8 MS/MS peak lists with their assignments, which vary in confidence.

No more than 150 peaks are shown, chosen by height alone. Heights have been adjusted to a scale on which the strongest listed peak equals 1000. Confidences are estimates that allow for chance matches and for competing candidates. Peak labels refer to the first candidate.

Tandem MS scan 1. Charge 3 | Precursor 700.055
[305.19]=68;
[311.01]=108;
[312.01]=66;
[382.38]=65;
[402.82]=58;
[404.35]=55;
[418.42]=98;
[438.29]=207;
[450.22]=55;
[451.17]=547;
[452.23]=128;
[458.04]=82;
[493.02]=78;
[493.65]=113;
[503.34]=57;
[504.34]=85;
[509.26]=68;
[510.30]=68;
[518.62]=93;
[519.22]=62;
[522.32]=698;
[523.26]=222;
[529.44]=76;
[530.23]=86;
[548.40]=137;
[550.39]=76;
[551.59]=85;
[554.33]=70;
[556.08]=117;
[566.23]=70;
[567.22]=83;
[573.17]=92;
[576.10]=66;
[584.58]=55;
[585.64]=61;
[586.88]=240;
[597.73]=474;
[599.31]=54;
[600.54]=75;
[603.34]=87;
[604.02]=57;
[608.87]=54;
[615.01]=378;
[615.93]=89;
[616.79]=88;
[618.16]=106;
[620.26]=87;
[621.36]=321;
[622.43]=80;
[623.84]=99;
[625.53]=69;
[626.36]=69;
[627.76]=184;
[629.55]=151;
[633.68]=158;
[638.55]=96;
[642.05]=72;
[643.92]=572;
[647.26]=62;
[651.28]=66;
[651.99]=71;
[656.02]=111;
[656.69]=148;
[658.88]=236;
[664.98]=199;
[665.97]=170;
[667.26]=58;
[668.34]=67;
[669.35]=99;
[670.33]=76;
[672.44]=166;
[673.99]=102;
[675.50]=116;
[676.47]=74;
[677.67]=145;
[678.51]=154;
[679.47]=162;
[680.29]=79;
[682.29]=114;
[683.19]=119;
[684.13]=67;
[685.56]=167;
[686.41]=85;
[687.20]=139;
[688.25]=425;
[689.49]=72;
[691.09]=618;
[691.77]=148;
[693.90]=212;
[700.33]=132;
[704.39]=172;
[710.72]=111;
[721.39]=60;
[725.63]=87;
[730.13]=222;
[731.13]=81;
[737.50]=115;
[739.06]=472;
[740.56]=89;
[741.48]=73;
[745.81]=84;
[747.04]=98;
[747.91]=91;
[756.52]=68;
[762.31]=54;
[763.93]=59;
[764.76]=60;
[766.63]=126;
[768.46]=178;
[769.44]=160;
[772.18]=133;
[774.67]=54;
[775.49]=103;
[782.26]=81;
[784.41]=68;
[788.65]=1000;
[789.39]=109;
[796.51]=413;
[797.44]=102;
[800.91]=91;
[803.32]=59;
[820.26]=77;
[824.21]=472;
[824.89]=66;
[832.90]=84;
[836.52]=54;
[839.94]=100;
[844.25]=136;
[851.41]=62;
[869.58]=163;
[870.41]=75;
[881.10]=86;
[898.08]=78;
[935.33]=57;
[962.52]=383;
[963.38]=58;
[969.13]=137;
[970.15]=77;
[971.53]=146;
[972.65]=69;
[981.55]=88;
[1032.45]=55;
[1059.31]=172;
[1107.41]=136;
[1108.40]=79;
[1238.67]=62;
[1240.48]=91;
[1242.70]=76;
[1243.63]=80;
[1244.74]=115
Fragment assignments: y1 451.17, y2 522.32, y3 621.36, y4 768.46, y5 869.58, b2 567.22, b3 704.39, b7^2 550.39, b8^2 615.01, b10^2 739.06, b11^2 788.65, b12^2 824.21, y2-H2O 504.34, y3-H2O 603.34, y1 13C 452.23, y2 13C 523.26, y3 13C 622.43, y5 13C 870.41
Sequence: [TMTpro]-C[Methylthio]LHPLANETFVAK[TMTpro] at M+1
ID confidence: 0.98
Monoisotopic mass: 2096.1408 Da

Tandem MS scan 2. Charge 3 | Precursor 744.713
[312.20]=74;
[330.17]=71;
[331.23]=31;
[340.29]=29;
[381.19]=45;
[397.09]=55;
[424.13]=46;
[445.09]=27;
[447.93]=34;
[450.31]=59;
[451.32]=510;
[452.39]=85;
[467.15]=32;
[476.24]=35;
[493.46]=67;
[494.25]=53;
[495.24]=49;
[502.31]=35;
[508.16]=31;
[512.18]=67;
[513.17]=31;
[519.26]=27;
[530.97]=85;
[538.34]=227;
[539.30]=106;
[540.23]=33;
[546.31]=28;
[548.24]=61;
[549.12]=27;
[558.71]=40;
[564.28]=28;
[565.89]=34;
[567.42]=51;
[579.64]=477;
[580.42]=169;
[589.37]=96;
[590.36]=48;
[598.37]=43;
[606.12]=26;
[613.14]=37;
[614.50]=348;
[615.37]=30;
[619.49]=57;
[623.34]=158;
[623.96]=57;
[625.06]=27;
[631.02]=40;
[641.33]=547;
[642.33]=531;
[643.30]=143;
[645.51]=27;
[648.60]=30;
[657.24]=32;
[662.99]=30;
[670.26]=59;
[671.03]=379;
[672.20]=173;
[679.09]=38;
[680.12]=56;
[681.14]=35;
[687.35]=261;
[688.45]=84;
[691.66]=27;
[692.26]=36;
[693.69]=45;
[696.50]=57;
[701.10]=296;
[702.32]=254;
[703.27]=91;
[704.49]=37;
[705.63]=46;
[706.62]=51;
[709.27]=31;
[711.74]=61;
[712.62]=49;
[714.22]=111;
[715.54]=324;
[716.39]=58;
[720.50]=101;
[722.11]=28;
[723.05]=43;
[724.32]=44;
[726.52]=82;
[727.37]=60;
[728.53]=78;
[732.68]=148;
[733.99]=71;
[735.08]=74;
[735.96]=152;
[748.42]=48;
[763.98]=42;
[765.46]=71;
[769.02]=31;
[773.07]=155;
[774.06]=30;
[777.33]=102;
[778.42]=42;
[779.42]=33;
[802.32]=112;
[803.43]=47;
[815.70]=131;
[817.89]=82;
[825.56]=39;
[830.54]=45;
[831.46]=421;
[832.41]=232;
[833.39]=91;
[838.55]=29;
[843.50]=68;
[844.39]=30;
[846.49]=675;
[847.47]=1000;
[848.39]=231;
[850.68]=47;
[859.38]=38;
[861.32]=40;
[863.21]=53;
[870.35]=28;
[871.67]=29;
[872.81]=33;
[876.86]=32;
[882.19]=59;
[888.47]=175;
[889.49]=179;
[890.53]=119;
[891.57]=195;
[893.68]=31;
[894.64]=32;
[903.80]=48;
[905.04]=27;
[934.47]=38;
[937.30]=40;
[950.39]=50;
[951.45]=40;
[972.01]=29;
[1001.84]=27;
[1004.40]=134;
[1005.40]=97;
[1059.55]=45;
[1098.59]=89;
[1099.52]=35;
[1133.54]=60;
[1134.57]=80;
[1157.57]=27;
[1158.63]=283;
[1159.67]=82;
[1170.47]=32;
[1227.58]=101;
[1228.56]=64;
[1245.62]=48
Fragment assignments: y1 451.32, y2 538.34, y3 687.35, y4 802.32, y5 889.49, y6 1004.40, y7 1133.54, y10^2 701.10, b2 476.24, b3 589.37, b5 831.46, b6 888.47, b8 1098.59, b9 1227.58, b9^2 614.50, b11^2 715.54, b12^2 773.07, b13^2 847.47, y1 13C 452.39, y2 13C 539.30, b3 13C 590.36, y3 13C 688.45, y4 13C 803.43, b5 13C 832.41, y5 13C 890.53, y6 13C 1005.40, b8 13C 1099.52
Sequence: [TMTpro]-GNLLEGPLEDSDC[Methylthio]SK[TMTpro] at M+1
ID confidence: 0.99
Monoisotopic mass: 2230.1107 Da

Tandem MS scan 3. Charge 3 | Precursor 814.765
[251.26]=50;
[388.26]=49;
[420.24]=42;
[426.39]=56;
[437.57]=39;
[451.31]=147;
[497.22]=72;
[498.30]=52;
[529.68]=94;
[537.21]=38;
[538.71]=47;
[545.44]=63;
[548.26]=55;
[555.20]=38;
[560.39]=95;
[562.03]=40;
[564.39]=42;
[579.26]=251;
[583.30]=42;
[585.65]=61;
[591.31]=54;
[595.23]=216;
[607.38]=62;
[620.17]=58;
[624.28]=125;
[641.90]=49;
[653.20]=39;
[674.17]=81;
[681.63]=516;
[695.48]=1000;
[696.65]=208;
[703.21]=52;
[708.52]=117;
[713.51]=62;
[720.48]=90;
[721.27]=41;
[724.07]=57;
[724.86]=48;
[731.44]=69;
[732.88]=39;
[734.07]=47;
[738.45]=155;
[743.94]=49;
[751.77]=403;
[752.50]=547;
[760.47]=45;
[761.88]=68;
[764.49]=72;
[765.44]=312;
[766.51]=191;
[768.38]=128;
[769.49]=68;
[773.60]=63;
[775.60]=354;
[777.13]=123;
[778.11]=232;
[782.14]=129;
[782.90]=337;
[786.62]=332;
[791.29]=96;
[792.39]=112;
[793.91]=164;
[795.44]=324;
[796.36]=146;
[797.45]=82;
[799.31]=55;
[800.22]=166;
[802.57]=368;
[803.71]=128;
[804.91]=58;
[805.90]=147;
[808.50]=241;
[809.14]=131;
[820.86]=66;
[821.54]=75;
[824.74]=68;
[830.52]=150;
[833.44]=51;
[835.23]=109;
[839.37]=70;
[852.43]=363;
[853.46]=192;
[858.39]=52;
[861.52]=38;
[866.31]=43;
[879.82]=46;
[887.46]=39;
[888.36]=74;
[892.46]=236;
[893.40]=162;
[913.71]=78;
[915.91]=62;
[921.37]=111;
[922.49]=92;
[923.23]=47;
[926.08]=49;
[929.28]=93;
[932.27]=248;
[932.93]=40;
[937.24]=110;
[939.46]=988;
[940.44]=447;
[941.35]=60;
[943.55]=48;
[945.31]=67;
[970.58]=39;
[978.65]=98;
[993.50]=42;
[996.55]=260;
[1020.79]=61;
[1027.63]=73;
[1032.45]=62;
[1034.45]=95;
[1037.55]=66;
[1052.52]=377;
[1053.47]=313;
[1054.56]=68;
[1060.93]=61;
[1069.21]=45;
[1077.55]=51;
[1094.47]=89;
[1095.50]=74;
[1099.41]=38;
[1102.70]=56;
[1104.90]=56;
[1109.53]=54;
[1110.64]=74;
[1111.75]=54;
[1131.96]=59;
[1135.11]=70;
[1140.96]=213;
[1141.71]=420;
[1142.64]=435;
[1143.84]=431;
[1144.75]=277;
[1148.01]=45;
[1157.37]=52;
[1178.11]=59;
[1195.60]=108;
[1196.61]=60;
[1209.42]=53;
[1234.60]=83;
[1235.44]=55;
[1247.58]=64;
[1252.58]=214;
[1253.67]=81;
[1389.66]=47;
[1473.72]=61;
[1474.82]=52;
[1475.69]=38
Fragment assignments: y1 451.31, y3 708.52, y4 765.44, y5 852.43, y6 939.46, y7 1052.52, y9^2 624.28, y10^2 674.17, y12^2 775.60, y14^2 861.52, b3 607.38, b4 720.48, b6 892.46, b7 993.50, b8 1094.47, b9 1195.60, b10 1252.58, b11 1389.66, b11^2 695.48, b12^2 751.77, b13^2 795.44, b16^2 932.27, y6-H2O 921.37, y7-H2O 1034.45, b8-NH3 1077.55, b10-H2O 1234.60, y2 or a3 579.26, prec-H2O^3 808.50, y4 13C 766.51, y5 13C 853.46, b6 13C 893.40, y6 13C 940.44, y7 13C 1053.47, b8 13C 1095.50, b9 13C 1196.61, b10-H2O 13C 1235.44, b10 13C 1253.67
Sequence: [TMTpro]-SSQLGDTTTGHLSSGEQK[TMTpro] at M+1
ID confidence: 0.99
Monoisotopic mass: 2440.2691 Da

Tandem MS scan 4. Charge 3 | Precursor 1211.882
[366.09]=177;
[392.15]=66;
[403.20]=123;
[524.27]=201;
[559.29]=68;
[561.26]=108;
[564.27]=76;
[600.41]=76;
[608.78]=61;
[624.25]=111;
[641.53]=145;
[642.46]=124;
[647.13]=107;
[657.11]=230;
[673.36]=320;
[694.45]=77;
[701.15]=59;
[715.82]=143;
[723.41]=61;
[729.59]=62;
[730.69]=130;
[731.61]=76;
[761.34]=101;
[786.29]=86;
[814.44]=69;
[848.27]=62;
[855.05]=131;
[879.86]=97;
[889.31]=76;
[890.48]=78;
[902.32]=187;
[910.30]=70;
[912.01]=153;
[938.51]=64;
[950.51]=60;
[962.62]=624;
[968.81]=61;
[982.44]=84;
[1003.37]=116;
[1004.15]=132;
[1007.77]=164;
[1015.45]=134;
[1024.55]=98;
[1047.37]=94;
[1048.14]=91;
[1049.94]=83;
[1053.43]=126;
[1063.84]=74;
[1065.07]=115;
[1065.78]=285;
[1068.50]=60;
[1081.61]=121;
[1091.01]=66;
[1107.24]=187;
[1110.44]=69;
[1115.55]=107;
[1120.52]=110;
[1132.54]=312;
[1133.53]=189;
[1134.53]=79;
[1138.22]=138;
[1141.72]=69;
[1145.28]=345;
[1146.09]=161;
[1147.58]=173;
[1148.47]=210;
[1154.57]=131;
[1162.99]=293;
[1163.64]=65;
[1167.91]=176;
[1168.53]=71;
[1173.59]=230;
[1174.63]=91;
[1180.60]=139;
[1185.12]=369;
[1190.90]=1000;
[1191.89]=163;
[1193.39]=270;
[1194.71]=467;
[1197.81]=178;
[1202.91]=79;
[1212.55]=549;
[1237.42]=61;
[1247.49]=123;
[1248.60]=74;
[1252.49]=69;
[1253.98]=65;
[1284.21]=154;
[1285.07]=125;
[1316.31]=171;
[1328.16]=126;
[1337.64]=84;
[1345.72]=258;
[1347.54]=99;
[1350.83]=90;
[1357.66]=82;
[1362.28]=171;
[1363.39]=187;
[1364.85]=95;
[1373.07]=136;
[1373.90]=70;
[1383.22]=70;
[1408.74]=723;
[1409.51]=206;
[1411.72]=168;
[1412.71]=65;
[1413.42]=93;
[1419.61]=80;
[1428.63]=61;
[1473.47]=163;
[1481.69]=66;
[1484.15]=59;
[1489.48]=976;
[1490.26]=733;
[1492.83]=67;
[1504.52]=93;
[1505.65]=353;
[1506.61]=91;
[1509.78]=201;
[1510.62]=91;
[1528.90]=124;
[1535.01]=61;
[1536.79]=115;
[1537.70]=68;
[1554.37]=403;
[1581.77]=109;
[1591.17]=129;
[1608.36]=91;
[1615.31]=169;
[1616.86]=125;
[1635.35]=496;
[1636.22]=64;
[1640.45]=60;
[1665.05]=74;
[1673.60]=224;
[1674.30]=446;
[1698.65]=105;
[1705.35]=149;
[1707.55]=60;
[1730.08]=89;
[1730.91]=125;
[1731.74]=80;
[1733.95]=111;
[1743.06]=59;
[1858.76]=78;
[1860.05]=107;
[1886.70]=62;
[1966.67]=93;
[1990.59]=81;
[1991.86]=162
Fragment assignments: y3 403.20, y5 561.26, y7 761.34, y9 889.31, y10 1003.37, y11 1132.54, y12 1247.49, y14 1504.52, y28^2 1505.65, b3 624.25, b9^2 608.78, b10 1345.72, b10^2 673.36, b16^2 1007.77, b17^2 1065.07, b22^2 1373.07, b26^2 1536.79, b29^2 1673.60, b30^2 1730.08, y8-H2O 814.44, y11-NH3 1115.55, y13-H2O 1357.66, y17-H2O 1858.76, y11 13C 1133.53, y12 13C 1248.60
Sequence: [TMTpro]-TAM[Oxidation]STPHVAEPAENEQDEQDENGAEASADLR at M+1
ID confidence: 0.75
Alternatives: [TMTpro]-TAM[Oxidation]STPHVAEPAEN[Deamidated]EQDEQDENGAEASADLR 0.15

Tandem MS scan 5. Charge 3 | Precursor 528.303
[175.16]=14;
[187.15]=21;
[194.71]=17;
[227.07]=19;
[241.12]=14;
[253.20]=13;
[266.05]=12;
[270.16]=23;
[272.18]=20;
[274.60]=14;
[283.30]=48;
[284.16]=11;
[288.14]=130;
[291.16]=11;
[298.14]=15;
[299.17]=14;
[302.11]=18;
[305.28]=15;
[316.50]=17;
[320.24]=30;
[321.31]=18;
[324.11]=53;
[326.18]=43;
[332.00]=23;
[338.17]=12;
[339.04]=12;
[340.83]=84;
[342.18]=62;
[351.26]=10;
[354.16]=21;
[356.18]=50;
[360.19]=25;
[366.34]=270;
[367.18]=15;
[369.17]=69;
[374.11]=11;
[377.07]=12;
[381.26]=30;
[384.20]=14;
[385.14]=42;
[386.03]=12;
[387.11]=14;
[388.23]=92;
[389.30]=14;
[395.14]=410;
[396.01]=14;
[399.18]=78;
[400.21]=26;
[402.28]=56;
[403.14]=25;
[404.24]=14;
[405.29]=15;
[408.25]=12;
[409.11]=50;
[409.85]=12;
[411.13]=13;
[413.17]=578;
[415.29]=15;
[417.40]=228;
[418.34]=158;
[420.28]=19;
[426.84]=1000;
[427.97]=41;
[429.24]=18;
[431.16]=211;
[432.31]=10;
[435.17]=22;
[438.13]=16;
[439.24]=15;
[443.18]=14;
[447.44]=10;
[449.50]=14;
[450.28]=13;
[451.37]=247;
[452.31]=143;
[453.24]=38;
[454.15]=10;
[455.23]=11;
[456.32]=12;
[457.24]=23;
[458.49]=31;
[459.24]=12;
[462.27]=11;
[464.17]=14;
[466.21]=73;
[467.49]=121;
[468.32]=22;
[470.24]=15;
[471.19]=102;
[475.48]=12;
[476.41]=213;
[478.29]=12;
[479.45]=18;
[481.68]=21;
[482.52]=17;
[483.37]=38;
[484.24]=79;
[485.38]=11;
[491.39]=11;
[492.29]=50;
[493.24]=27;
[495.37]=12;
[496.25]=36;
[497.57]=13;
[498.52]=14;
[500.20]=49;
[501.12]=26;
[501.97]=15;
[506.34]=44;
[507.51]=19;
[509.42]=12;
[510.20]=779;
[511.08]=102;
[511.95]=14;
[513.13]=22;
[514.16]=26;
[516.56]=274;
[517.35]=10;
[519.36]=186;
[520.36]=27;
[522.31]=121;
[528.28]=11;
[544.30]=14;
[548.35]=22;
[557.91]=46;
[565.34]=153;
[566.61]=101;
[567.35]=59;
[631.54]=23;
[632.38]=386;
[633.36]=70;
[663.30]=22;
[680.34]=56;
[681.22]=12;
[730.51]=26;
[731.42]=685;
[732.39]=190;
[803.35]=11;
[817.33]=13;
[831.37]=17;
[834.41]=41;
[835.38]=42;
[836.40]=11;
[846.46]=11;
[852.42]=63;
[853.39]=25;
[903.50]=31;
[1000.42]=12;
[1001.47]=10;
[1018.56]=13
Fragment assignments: y1 451.37, y2 565.34, y3 680.34, y3^2 340.83, y4^2 369.17, y5 852.42, y5^2 426.84, y6^2 476.41, b2 519.36, b3 632.38, b4 731.42, b4^2 366.34, b6 903.50, b7^2 510.20, b8^2 566.61, y2-NH3 548.35, y6-H2O^2 467.49, prec-H2O^3 522.31, b2 13C 520.36, b3 13C 633.36, y3 13C 681.22, b4 13C 732.39, y5 13C 853.39
Sequence: [TMTpro]-DVLVN[Deamidated]GDNK[TMTpro]
ID confidence: 0.99
Monoisotopic mass: 1581.8859 Da

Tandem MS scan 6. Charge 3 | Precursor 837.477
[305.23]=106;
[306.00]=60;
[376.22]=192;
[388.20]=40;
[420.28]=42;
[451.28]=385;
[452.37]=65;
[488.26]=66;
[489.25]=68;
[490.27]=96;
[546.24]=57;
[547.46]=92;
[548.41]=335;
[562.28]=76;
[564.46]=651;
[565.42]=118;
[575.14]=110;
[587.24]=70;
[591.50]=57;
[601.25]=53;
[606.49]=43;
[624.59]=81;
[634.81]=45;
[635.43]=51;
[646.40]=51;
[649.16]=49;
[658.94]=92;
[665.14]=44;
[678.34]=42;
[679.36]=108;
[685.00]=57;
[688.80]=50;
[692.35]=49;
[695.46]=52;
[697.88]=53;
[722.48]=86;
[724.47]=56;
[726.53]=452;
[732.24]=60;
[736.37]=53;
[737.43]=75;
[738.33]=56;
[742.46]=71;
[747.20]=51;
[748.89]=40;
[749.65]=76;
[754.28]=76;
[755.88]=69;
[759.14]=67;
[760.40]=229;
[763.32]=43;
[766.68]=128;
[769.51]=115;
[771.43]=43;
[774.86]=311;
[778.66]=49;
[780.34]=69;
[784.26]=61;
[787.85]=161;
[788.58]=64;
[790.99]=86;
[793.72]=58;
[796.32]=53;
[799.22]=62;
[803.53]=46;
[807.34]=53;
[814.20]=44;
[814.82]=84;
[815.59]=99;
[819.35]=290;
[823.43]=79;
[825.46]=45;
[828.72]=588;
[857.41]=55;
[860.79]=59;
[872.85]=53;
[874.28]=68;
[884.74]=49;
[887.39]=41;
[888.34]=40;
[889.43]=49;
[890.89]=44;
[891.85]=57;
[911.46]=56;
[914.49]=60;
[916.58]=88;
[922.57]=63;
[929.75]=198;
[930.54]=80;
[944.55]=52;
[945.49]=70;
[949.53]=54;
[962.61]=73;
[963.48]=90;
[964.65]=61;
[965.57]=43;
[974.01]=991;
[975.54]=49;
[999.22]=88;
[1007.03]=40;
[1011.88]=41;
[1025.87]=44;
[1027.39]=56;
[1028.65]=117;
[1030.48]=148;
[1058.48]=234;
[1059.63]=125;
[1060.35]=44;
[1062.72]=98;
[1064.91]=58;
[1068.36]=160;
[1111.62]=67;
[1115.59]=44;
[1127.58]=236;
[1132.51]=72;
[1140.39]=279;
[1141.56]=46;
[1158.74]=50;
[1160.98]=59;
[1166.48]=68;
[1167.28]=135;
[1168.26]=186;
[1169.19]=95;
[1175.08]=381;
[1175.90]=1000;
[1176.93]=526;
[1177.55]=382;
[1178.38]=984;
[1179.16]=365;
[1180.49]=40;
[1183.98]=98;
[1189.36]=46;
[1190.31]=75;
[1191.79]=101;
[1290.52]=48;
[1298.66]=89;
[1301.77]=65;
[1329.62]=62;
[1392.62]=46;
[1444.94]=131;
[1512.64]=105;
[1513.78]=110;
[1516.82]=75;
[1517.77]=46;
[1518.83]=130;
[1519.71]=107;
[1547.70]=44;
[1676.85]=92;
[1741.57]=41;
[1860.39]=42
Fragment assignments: y1 451.28, y2 564.46, y3 679.36, y4 736.37, y6 962.61, y7^2 697.88, y8^2 726.53, y9^2 790.99, y11^2 929.75, b1 376.22, b2 489.25, b6 1058.48, b7 1115.59, b8^2 774.86, b9 1676.85, b12^2 974.01, y6-H2O 944.55, y6-NH3 945.49, b5-H2O 911.46, a6 or b13^2 1030.48, y1 13C 452.37, y2 13C 565.42, b6 13C 1059.63
Sequence: [TMTpro]-ALYNYEGK[TMTpro]EPGDLK[TMTpro] at M+1
ID confidence: 0.95
Monoisotopic mass: 2508.4046 Da

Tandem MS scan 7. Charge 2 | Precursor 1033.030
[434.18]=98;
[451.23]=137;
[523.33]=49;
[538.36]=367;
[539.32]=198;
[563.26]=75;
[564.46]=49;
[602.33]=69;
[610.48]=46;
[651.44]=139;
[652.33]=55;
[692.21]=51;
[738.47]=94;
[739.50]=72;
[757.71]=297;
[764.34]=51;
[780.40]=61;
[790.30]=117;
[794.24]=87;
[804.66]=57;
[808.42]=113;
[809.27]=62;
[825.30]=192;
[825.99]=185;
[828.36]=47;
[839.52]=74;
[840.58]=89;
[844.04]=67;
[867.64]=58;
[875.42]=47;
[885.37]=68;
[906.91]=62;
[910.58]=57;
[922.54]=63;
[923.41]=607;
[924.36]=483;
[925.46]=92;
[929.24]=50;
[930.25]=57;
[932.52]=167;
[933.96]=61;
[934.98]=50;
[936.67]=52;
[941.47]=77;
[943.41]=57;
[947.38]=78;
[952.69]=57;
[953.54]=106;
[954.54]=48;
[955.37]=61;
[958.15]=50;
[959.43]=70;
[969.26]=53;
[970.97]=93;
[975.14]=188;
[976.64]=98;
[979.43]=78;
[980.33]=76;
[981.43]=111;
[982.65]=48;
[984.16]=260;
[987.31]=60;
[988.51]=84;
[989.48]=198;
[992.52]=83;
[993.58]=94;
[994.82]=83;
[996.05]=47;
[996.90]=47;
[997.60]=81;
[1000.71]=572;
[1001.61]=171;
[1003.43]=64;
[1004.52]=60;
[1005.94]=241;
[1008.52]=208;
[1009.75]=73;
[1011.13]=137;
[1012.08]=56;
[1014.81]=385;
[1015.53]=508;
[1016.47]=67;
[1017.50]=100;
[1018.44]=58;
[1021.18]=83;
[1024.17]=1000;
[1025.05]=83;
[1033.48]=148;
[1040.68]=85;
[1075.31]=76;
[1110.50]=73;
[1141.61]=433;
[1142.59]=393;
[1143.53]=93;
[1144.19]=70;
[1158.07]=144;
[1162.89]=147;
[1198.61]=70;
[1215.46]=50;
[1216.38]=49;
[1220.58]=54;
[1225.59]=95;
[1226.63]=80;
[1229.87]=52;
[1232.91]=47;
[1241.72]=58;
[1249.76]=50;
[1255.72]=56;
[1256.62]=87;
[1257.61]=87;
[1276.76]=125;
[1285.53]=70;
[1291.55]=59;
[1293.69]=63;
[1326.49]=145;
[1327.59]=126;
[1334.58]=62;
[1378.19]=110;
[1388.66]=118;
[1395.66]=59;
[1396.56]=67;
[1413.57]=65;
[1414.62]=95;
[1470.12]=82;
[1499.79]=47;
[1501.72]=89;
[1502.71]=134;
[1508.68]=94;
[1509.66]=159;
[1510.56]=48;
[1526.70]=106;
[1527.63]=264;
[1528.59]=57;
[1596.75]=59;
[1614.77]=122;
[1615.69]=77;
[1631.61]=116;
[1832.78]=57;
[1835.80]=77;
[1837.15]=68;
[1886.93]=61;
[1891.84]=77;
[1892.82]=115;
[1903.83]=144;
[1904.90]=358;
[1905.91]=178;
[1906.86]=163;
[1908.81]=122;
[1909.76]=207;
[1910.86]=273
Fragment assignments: y1 451.23, y2 538.36, y3 651.44, y4 738.47, y5 839.52, y6 953.54, y7 1040.68, y8 1141.61, y9 1256.62, y11 1501.72, b1 434.18, b2 563.26, b4 808.42, b5 923.41, b8 1225.59, b9 1326.49, b10 1413.57, b11 1526.70, b4-H2O 790.30, b10-H2O 1395.66, b10-NH3 1396.56, b11-H2O 1508.68, b11-NH3 1509.66, b12-NH3 1596.75, a4 780.40, y3 13C 652.33, b4 13C 809.27, y6 13C 954.54, y8 13C 1142.59, b8 13C 1226.63, y9 13C 1257.61, b9 13C 1327.59, b11-NH3 13C 1510.56
Sequence: [TMTpro]-EENMDTSNTSISK[TMTpro] at M+1
ID confidence: 0.98
Monoisotopic mass: 2063.0338 Da

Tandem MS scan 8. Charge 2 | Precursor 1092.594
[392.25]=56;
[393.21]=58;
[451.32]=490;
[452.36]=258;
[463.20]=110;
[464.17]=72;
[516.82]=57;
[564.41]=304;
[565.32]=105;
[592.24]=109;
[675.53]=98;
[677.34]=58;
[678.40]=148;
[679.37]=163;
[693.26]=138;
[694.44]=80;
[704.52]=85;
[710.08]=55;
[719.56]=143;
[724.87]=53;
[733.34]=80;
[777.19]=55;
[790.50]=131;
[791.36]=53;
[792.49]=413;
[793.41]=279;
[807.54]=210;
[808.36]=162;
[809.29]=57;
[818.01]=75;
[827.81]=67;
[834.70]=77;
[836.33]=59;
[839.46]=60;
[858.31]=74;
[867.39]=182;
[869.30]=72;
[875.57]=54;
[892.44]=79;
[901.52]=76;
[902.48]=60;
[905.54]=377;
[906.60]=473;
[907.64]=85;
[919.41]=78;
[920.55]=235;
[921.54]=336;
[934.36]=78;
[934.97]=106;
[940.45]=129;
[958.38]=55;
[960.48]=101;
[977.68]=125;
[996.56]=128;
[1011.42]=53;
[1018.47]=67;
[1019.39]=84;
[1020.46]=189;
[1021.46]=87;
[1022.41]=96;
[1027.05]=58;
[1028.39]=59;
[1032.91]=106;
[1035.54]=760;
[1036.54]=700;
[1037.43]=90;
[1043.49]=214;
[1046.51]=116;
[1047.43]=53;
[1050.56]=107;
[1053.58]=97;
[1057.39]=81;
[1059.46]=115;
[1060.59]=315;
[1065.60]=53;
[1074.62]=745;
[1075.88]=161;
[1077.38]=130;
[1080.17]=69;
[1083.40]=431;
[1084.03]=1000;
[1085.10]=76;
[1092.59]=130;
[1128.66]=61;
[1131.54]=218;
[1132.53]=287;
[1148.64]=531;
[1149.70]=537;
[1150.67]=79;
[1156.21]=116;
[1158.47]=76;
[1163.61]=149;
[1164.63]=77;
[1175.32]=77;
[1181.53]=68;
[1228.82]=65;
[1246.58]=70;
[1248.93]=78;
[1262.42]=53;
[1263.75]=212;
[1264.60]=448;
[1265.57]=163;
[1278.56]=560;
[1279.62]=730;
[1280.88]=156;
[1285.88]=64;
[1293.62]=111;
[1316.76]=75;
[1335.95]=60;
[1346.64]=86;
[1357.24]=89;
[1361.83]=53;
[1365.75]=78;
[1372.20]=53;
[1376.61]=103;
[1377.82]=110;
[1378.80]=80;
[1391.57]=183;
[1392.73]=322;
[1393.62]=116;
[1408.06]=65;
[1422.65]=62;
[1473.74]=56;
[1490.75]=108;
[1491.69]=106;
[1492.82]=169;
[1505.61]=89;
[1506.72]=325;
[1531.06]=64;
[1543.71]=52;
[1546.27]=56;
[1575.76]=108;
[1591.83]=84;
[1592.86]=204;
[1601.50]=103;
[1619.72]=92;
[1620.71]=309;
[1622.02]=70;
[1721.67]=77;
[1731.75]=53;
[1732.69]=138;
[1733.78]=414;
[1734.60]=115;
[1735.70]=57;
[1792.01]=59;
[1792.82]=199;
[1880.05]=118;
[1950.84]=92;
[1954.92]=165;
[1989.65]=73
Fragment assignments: y1 451.32, y2 564.41, y3 678.40, y5 906.60, y7 1149.70, y8 1264.60, y9 1377.82, y11 1592.86, y13 1792.82, b1 392.25, b2 463.20, b3 592.24, b4 693.26, b5 807.54, b6 920.55, b7 1035.54, b8 1163.61, b9 1278.56, b10 1391.57, b11 1506.72, b12 1620.71, b13 1733.78, y8-H2O 1246.58, y10-H2O 1473.74, b7-NH3 1018.47, a6 892.44, prec-H2O^2 1083.40, y2 13C 565.32, b4 13C 694.44, y5 13C 907.64, y7 13C 1150.67, b8 13C 1164.63, y8 13C 1265.57, y9 13C 1378.80, b13 13C 1734.60
Sequence: [TMTpro]-SAETNIDQDIN[Deamidated]NLK[TMTpro]
ID confidence: 0.30
Alternatives: [TMTpro]-SAETN[Deamidated]IDQDINNLK[TMTpro] 0.25; [TMTpro]-SAETNIDQDINNLK[TMTpro] at M+1 0.20; [TMTpro]-SAETNIDQ[Deamidated]DINNLK[TMTpro] 0.10

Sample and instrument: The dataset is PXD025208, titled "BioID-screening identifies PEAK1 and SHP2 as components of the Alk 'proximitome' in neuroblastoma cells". Sample origin: Homo sapiens. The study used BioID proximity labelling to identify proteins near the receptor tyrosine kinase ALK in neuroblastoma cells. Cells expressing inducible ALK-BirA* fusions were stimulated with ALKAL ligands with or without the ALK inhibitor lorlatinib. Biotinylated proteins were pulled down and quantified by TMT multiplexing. Sample conditions: strain: neuroblastoma cell line expressing inducible ALK-BirA*; material: cells; extract: streptavidin pull-down of biotinylated proteins. Protease used: trypsin. For these measurements the instrument was Orbitrap Fusion Lumos and fragmentation was done by CID. MS2 resolution: low (0.5 m/z tolerance).